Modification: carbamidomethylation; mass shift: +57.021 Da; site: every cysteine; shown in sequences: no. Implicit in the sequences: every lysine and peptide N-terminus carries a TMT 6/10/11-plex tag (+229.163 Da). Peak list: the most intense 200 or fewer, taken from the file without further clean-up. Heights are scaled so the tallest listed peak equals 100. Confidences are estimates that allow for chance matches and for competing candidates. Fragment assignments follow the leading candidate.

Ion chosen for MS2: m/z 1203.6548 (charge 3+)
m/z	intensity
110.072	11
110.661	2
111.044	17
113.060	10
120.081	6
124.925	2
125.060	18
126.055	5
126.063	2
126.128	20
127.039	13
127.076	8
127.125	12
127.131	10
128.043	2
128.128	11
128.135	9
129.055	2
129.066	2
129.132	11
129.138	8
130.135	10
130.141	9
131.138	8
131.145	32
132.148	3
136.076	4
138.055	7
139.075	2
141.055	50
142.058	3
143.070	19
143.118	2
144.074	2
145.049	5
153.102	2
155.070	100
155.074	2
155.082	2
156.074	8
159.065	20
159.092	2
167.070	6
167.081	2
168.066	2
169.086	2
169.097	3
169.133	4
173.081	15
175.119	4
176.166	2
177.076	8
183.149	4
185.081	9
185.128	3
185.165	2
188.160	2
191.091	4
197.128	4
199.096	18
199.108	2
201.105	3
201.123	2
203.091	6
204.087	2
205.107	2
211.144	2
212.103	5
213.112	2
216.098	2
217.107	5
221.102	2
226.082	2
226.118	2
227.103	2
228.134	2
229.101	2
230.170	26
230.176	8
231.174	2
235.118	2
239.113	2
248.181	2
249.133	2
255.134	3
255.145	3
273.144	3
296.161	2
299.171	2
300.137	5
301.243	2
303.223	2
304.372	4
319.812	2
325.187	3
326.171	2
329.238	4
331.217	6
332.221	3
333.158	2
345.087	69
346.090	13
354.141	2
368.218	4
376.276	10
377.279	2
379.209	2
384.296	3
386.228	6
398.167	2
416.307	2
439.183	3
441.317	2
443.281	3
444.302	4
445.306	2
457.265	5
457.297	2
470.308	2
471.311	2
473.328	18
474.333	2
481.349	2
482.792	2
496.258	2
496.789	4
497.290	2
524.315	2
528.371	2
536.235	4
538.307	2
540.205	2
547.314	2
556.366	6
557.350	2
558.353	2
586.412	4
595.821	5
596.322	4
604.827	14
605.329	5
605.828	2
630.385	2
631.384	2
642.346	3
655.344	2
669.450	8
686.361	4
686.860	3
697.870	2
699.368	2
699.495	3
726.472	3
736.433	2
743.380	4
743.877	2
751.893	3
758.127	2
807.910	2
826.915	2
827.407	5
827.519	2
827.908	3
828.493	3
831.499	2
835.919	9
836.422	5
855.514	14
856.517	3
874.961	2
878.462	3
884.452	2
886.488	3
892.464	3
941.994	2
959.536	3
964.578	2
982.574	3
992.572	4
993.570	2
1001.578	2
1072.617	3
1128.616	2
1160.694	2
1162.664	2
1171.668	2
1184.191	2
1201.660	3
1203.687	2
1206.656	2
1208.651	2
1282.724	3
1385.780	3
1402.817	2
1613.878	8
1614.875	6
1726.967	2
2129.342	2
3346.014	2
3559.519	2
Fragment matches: 175.119 [y1 +R], 828.493 [y8], 959.536 [y9 +M], 1072.617 [y10 +L], 1201.660 [y11 +E], 1385.780 [y13 +AL], 1613.878 [y15 +PM], 1726.967 [y16 +L], 329.238 [b1 +V], 443.281 [b2 +N], 556.366 [b3 +L], 669.450 [b4 +I], 726.472 [b5 +G], 855.514 [b6 +E], 992.572 [b7 +H], 496.789 [b7^2+], 547.314 [b8^2+ +T], 1208.651 [b9 +D], 604.827 [b9^2+], 686.361 [b10^2+ +Y], 743.380 [b11^2+ +N], 835.919 [b13^2+ +QG], 892.464 [b14^2+ +L], 941.994 [b15^2+ +V], 255.145 [y2-NH3], 538.307 [b8-H2O^2+], 595.821 [b9-H2O^2+], 826.915 [b13-H2O^2+], 827.407 [b13-NH3^2+], 301.243 [a1], 528.371 [a3], 827.519 [a6], 964.578 [a7], 110.072 [immonium H], 136.076 [immonium Y], 230.170 [tag ion], 126.128 [tag reporter], 127.125 [tag reporter], 127.131 [tag reporter], 128.128 [tag reporter], 128.135 [tag reporter], 129.132 [tag reporter], 129.138 [tag reporter], 130.135 [tag reporter], 130.141 [tag reporter], 131.138 [tag reporter], 131.145 [tag reporter], 132.148 [tag reporter isotope], 231.174 [tag ion isotope], 497.290 [b7^2+ isotope], 596.322 [b9-H2O^2+ isotope], 605.329 [b9^2+ isotope], 605.828 [b9^2+ 2nd isotope], 686.860 [b10^2+ isotope], 743.877 [b11^2+ isotope], 827.908 [b13-NH3^2+ isotope], 836.422 [b13^2+ isotope], 856.517 [b6 isotope], 993.570 [b7 isotope], 1614.875 [y15 isotope]
Candidate: VNLIGEHTDYNQGLVLPMALELMTVLVGSPR
Match probability: 99%
Mods: only the fixed ones; Precursor mass error: +3.2 ppm; Bonds covered: 21 of 30; From protein: Galactokinase (GALK1, P51570); Organism: Homo sapiens; Neutral mass: 3607.943 Da; Order not fixed by the main ion series: Q12-G13, P17-M18, A19-L20, T24-P30

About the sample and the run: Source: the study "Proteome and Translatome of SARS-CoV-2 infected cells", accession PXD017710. organism=Homo sapiens. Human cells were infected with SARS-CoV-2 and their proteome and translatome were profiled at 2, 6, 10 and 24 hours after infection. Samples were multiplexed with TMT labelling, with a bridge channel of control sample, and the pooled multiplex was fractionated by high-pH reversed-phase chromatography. The sample: run type: fraction series; material: cells; fraction: 8. Cleaved with trypsin. Fragmentation: HCD; instrument: Q Exactive HF.